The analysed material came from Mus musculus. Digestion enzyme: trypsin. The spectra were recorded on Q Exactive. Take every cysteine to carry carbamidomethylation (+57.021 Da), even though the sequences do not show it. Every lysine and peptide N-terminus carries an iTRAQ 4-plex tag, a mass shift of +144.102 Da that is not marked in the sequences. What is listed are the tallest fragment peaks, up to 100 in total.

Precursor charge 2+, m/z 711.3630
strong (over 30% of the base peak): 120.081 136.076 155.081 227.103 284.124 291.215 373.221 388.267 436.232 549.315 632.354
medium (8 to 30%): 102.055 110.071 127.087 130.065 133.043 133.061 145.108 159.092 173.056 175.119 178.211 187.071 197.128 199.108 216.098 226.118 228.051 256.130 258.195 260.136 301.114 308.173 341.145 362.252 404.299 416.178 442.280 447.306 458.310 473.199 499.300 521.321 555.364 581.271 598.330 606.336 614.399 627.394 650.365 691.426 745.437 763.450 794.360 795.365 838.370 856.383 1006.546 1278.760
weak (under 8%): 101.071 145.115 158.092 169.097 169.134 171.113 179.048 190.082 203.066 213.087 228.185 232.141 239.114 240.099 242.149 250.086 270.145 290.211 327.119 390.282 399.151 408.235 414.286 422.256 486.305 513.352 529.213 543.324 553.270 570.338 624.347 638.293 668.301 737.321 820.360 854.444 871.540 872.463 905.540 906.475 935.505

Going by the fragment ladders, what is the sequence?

The 2+ precursor ion, m/z 711.3630, has neutral mass 1420.711 Da.

The y series goes from the C-terminus, and its starting value is water plus a proton (19.018):
y1 133.061: +114.043 = N
y2 190.082: +57.021 = G
y4 416.178: +226.096 = a gap consistent with E + P
y5 473.199: +57.021 = G
Spacing between the final y ion and MH+: 948.52 = an unread stretch

From the N-terminus, the b series, with one proton (1.007) as its origin:
b1 308.173: +307.166 = Y with the terminal +144.10
b2 436.232: +128.059 = Q
b3 549.315: +113.083 = L/I
b4 650.365: +101.050 = T
b5 763.450: +113.085 = L/I
b7 1006.546: +243.096 = a gap consistent with D + Q, or E + N, or G + W

The complement of y 473.199 lies 186.08 from b 763.450: W

These steps get as far as YQLTLWG(226.096 Da)GN, leaving the gaps open. L is written for L/I.

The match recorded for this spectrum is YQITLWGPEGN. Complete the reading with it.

226.096: PE, 226.095 by calculation
Peptide mass: 1420.711 Da (calculated).

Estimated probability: 99%
Peak labels: y1 (133.06), y2 (190.08), y4 (416.18), y5 (473.20), b1 (308.17), b2 (436.23), b3 (549.32), b4 (650.37), b5 (763.45), b7 (1006.55), y2-NH3 (173.06), y3-H2O (301.11), y4-NH3 (399.15), y8-NH3 (856.38), b4-H2O (632.35), b5-H2O (745.44), a2 (408.24), a3 (521.32), internal GPE (284.12), internal GPEG (341.15), Imm-Q (101.07), Imm-E (102.06), Imm-Y (136.08), Imm-W (159.09), whole tag (145.11)